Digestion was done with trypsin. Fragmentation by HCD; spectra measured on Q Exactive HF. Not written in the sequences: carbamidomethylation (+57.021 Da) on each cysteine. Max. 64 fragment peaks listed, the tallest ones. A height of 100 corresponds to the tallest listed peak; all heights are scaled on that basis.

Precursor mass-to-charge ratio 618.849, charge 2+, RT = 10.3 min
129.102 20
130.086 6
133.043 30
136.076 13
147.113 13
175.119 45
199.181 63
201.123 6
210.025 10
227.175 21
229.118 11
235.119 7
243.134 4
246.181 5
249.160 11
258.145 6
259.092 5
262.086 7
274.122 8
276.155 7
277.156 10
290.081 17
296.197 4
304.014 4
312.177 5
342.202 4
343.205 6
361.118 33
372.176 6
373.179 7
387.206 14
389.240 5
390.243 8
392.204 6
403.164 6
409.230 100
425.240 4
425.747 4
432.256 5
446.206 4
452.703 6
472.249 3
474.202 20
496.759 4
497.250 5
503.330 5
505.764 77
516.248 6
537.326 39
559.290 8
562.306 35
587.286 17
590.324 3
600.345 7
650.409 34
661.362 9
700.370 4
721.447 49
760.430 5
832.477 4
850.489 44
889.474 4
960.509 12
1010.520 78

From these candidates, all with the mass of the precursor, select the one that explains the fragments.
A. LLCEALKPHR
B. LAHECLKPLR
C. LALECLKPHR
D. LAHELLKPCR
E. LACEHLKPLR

LLCEALKPHR, listed as A.

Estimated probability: 0.99
Fragment annotation:
409.230 → y3
1010.520 → y8
505.764 → y8^2
199.181 → a2
721.447 → y6
175.119 → y1
850.489 → y7
537.326 → y4
562.306 → y9^2
650.409 → y5
361.118 → int. CEA
133.043 → immonium C(cam)
227.175 → b2
474.202 → int. LCEA
587.286 → b5
290.081 → int. CE
387.206 → b3
559.290 → a5
274.122 → int. LC
235.119 → int. PH
262.086 → int. CE-28
516.248 → b4
403.164 → int. LCE
392.204 → y3-17
497.250 → y8-17^2
312.177 → y2
700.370 → b6
425.747 → y7^2
496.759 → y8-18^2
832.477 → y7-18